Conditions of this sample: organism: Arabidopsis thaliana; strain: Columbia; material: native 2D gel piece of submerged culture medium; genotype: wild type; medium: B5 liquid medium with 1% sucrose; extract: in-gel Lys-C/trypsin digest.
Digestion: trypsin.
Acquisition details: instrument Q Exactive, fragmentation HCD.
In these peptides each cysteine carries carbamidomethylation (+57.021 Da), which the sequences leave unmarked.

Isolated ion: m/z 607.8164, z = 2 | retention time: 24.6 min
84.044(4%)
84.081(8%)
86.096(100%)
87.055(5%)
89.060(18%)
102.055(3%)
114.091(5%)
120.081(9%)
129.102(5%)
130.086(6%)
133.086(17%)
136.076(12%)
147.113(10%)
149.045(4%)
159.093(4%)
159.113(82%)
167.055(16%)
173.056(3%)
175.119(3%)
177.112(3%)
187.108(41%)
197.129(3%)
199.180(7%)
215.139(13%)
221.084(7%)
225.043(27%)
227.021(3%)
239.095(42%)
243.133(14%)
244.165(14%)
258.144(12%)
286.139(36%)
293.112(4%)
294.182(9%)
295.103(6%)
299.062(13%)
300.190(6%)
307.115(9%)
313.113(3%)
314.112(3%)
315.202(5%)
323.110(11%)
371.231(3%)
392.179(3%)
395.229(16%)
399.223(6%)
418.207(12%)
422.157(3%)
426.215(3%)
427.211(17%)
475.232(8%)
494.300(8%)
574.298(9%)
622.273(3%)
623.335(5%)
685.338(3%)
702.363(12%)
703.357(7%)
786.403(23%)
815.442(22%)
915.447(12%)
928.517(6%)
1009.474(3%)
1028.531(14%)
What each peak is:
mz,ion
84.044,immonium E-H2O
84.081,immonium K-NH3
86.096,immonium L/I
102.055,immonium E
120.081,immonium F
129.102,y1-H2O
130.086,y1-NH3
136.076,immonium Y
147.113,y1
159.113,a2
187.108,b2
215.139,internal LE-CO
243.133,internal LE
293.112,internal EY
294.182,y2
300.190,b3
392.179,internal YEV
395.229,y3
422.157,internal EYE
494.300,y4
623.335,y5
786.403,y6
915.447,y7
1028.531,y8
Likeliest peptide: SVLEYEVTFK (very high)
Elemental formula: C57H87N11O18 | Share of listed intensity explained: 51%
Likely also present: DGLILQVCAPK (2+), giving b2 173.056, y2 244.165, b3 286.139, y3 315.202, b4 399.223, y4 475.232, y5 574.298, y6 702.363, y7 815.442